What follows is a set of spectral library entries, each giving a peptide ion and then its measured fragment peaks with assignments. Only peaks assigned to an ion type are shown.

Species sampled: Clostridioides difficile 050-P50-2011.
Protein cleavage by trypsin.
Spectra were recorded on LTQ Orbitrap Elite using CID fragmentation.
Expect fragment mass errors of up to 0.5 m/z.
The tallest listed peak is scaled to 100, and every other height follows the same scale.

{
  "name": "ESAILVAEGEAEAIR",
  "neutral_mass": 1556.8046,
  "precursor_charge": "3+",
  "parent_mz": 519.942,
  "mz": [175.1, 201.1, 280.2, 288.2, 359.2, 373.3, 383.2, 407.3, 437.9, 464.4, 473.3, 488.3, 489.4, 491.4, 496.3, 497.3, 559.3, 560.4, 579.4, 595.3, 613.4, 614.4, 635.8, 684.4, 688.3, 692.5, 745.5, 813.4, 870.6, 874.6, 999.5],
  "y": [5, 7, 13, 16, 21, 12, 20, 8, 6, 8, 100, 45, 7, 8, 21, 9, 37, 8, 54, 35, 62, 9, 18, 12, 10, 21, 27, 8, 6, 6, 6],
  "ion": ["y1", "b4 2+", "y5 2+", "y2", "y3", "y7 2+", "b4-H2O", "b8 2+", "y8 2+", "y9-H2O 2+", "y9 2+", "y4", "y4 13C", "b10-H2O 2+", "b5-H2O", "b5-H2O 13C", "y5", "y5 13C", "y11 2+", "b6-H2O", "b6", "b6 13C", "b13 2+ or y12 2+", "b7", "y6", "b14 2+", "y7", "b8", "b9", "y8", "b10"]
}
Match probability: 0.99